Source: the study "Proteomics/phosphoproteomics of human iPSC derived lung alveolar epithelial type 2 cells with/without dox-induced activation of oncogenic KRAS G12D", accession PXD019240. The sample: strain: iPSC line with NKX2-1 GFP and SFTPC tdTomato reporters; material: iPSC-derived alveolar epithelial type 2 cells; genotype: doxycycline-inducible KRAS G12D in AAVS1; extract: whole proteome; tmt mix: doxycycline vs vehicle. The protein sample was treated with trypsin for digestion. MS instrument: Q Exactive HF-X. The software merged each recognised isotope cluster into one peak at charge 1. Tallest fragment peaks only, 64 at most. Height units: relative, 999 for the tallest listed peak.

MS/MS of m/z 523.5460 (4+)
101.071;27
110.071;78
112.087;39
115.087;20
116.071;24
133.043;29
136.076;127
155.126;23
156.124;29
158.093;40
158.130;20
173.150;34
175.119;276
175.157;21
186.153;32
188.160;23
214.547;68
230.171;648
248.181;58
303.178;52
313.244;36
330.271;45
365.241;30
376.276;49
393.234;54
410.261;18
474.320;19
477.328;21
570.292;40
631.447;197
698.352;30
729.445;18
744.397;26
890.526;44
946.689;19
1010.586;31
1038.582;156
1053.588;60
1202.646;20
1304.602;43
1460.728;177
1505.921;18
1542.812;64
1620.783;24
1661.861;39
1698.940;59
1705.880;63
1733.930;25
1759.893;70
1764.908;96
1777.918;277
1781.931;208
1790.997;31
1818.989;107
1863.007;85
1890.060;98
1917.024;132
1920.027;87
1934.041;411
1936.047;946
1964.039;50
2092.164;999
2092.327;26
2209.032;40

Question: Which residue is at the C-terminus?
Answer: Arginine (R).

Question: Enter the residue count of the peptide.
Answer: 11 residues long.

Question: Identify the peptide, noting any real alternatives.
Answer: (tmt)-YC(cam)QK(tmt)YGSDK(tmt)VR (prob. 99%)

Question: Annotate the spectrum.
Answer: 101.071 -> imm(Q), 112.087 -> imm(R-NH3), 133.043 -> imm(C(cam)), 136.076 -> imm(Y), 158.093 -> y1-NH3, 175.119 -> y1, 230.171 -> intact tag, 365.241 -> a1, 393.234 -> b1, 631.447 -> y3, 729.445 -> y4-NH3, 890.526 -> y6, 1010.586 -> a4, 1038.582 -> b4, 1053.588 -> y7, 1460.728 -> b8, 1698.940 -> y10